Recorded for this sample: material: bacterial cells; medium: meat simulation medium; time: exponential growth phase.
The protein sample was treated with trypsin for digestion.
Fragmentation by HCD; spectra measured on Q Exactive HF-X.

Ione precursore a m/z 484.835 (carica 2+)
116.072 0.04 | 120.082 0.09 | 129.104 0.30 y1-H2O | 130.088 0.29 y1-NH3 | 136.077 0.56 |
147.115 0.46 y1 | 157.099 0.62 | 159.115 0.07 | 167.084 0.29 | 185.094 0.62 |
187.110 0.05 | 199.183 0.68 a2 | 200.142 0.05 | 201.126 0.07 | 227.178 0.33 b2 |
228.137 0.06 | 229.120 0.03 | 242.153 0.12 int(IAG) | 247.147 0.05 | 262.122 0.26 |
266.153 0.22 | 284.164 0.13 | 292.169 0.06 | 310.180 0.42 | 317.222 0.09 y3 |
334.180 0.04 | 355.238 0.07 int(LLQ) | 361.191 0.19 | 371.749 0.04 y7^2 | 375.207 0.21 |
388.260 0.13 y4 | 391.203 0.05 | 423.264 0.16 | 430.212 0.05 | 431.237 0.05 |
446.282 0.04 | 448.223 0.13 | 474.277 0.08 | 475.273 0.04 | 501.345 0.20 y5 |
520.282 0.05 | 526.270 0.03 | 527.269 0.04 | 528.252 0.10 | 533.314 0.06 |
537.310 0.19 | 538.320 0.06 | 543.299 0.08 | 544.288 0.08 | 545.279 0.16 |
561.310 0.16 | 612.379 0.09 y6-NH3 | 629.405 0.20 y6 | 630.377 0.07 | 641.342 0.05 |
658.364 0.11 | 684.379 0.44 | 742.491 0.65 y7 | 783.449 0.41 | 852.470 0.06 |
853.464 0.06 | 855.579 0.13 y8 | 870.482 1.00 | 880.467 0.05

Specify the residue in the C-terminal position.
K (lysine).

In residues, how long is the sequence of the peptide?
9 residues.

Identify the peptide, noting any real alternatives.
1. LLLQIAGLK 99%

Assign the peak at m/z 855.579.
m/z 855.579 is due to y8, that is, the last 8 residues (LLQIAGLK), charge 1+.

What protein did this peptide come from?
DNA polymerase III subunit delta (holA, A0AB35G270, Leuconostoc gelidum), residues 259 to 267; number of other genes with the same peptide: 2.

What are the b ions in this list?
b2.